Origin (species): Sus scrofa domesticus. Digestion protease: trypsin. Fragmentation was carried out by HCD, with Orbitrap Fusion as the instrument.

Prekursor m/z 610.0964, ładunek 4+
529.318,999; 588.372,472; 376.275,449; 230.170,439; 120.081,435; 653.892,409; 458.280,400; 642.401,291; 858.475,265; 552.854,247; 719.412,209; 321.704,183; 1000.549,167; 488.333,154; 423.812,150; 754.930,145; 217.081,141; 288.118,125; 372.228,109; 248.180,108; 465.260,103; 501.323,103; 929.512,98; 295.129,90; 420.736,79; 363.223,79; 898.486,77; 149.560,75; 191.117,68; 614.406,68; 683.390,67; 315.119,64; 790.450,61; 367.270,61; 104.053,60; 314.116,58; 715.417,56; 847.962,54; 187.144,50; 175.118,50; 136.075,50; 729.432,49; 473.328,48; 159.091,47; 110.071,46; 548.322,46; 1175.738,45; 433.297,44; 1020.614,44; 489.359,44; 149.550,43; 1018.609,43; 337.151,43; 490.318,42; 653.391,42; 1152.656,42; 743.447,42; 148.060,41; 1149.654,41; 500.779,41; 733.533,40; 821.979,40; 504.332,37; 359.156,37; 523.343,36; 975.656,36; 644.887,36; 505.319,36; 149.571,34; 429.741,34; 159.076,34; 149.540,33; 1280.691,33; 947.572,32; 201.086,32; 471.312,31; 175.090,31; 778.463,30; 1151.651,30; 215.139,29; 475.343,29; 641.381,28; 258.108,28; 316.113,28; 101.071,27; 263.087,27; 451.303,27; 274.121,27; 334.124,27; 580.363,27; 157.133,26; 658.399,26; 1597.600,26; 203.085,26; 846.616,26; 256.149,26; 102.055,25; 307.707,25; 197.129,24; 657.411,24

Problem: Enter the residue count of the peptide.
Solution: Peptide length = 15 residues.

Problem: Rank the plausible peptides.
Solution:
* [TMT6plex]-K[Succinyl]AITDAAMMAEELK[TMT6plex]K[TMT6plex]: fairly high

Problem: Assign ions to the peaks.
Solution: {"376.275": "y1", "733.533": "y2", "367.270": "y2²⁺", "846.616": "y3", "423.812": "y3²⁺", "975.656": "y4", "488.333": "y4²⁺", "552.854": "y5²⁺", "1175.738": "y6", "588.372": "y6²⁺", "653.892": "y7²⁺", "719.412": "y8²⁺", "754.930": "y9²⁺", "790.450": "y10²⁺", "847.962": "y11²⁺", "898.486": "y12²⁺", "458.280": "b1", "529.318": "b2", "642.401": "b3", "321.704": "b3²⁺", "743.447": "b4", "372.228": "b4²⁺", "858.475": "b5", "429.741": "b5²⁺", "929.512": "b6", "465.260": "b6²⁺", "1000.549": "b7", "500.779": "b7²⁺", "644.887": "y7-H2O²⁺", "363.223": "b4-H2O²⁺", "420.736": "b5-H2O²⁺", "501.323": "a2", "614.406": "a3", "175.090": "internal AM-CO", "187.144": "internal IT-CO", "197.129": "internal IT-H2O", "201.086": "internal AE", "203.085": "internal AM", "215.139": "internal IT", "217.081": "internal TD", "258.108": "internal DAA", "263.087": "internal MM", "274.121": "internal AAM", "288.118": "internal TDA", "334.124": "internal AMM", "359.156": "internal TDAA", "729.432": "internal EELK[TMT6plex]", "102.055": "imm E", "104.053": "imm M", "230.170": "tag ion"}